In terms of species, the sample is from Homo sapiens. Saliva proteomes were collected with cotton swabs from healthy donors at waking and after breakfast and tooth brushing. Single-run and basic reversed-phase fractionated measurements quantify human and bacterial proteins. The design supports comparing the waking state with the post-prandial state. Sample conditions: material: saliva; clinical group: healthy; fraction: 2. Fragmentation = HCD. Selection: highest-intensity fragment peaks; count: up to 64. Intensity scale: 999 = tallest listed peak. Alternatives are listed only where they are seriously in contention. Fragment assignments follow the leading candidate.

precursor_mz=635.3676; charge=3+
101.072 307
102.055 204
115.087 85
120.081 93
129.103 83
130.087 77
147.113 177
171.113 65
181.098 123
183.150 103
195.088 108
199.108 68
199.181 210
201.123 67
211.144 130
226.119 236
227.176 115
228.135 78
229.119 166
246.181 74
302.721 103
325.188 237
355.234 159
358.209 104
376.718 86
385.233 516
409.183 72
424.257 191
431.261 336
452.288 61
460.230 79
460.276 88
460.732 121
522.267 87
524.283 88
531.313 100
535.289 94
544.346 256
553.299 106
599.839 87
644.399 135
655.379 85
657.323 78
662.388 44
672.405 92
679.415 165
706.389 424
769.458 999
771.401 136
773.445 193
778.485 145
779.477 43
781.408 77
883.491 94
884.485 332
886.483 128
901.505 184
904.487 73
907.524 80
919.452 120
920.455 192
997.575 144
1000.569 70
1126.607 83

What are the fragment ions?
y1 +K at 147.11; y2 +V at 246.18; y4 +GQ at 431.26; y5 +I at 544.35; y6 +Q at 672.41; y7 +P at 769.46; y7^2 at 385.23; y8 +D at 884.49; y9 +I at 997.58; y10 +E at 1126.61; b2 +LL at 227.18; b3 +Q at 355.23; b4 +P at 452.29; b6 +LN at 679.42; b7 +V at 778.49; b8 +E at 907.52; y1-H2O at 129.10; y1-NH3 at 130.09; y6-NH3 at 655.38; y7-NH3^2 at 376.72; b6-NH3 at 662.39; a2 at 199.18; internal IG at 171.11; internal PL-CO at 183.15; internal VE-CO at 201.12; internal PL at 211.14; internal QP at 226.12; internal LN at 228.14; internal VE at 229.12; internal PLN at 325.19; internal PLNV at 424.26; internal PQIGQ at 524.28; internal PLNVE at 553.30; imm. Q at 101.07; imm. E at 102.06

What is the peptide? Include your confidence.
LLQPLNVEIDPQIGQVK [firm]